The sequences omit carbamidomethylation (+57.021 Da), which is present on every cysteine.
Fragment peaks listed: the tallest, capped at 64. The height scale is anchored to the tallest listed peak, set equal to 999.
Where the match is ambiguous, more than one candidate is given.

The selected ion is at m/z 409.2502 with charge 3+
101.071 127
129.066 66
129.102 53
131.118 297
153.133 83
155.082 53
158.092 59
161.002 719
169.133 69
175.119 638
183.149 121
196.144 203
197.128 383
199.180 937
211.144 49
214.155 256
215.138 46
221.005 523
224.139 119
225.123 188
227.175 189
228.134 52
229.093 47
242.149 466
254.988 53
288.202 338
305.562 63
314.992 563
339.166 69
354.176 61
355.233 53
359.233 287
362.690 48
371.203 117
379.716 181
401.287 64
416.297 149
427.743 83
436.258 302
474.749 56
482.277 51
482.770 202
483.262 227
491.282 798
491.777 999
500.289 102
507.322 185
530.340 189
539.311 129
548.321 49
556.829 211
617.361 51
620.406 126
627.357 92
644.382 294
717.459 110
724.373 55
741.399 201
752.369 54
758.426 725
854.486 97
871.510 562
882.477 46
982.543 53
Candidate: ILQLNNNKIR
Estimated confidence: firm, 99%
Modified residues: none; Formula: C53H96N18O15; Error: -1.2 ppm; Protein match: Chondroadherin (Chad, O55226); Location: 150-159; Protein's organism: Mus musculus
Peak annotations:
101.071 127 Imm-Q
129.066 66 ?
129.102 53 ?
131.118 297 ?
153.133 83 ?
155.082 53 ?
158.092 59 y1-NH3+
161.002 719 ?
169.133 69 ?
175.119 638 y1+
183.149 121 ?
196.144 203 ?
197.128 383 ?
199.180 937 a2+
211.144 49 ?
214.155 256 int(LQ-CO)
215.138 46 ?
221.005 523 ?
224.139 119 ?
225.123 188 ?
227.175 189 b2+
228.134 52 int(LN)
229.093 47 int(NN)
242.149 466 int(LQ)
254.988 53 ?
288.202 338 y2+
305.562 63 ?
314.992 563 ?
339.166 69 ?
354.176 61 ?
355.233 53 b3+
359.233 287 ?
362.690 48 ?
371.203 117 y6-NH3++
379.716 181 y6++
401.287 64 ?
416.297 149 y3+
427.743 83 y7-NH3++
436.258 302 y7++
474.749 56 ?
482.277 51 ?
482.770 202 ?
483.262 227 ?
491.282 798 ?
491.777 999 y8-NH3++
500.289 102 y8++
507.322 185 ?
530.340 189 y4+
539.311 129 ?
548.321 49 y9-NH3++
556.829 211 y9++
617.361 51 ?
620.406 126 ?
627.357 92 y5-NH3+
644.382 294 y5+
717.459 110 ?
724.373 55 ?
741.399 201 y6-NH3+
752.369 54 ?
758.426 725 y6+
854.486 97 y7-NH3+
871.510 562 y7+
882.477 46 ?
982.543 53 y8-NH3+

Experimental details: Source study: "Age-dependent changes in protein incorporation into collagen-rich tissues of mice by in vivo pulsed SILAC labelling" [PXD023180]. Source organism: Mus musculus. Experimental condition: treatment: pulsed SILAC heavy lysine diet. The proteins underwent trypsin digestion. Dissociation method: HCD.